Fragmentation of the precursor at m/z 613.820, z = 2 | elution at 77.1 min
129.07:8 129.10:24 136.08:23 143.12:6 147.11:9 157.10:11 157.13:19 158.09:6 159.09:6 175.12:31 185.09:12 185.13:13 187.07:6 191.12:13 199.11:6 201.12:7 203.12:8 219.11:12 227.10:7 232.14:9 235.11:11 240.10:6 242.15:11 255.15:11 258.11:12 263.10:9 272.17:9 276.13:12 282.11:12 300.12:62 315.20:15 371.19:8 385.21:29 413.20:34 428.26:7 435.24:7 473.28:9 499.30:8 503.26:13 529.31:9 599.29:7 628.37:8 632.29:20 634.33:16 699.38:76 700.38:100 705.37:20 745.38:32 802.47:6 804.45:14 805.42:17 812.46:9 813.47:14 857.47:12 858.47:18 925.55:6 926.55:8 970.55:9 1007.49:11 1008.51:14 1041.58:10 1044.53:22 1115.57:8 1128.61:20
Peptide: FAGFVAPAYQR, 99%
Mods: none
Chemical formula: C59H83N15O14
Cleavages seen: 6 of 10
From protein: Lipoprotein (Rmet_4988, Q1LDC6)
Location: 260-270
Species: Cupriavidus metallidurans
Neutral mass: 1225.625 Da
Residues the ladder does not order: F1-A2, P7-Q10
Identified fragments: 175.12 = y_1, 634.33 = y_5, 705.37 = y_6, 804.45 = y_7, 1008.51 = y_9, 219.11 = b_2, 276.13 = b_3, 158.09 = y_1-NH3, 191.12 = a_2, 136.08 = Y immonium

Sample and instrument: The sample was taken from Cupriavidus metallidurans CH34. Sample details: medium: Tris-buffered mineral salt medium with sodium gluconate. Peptides were produced with trypsin as the protease. Data were collected with HCD fragmentation on Orbitrap Exploris 480.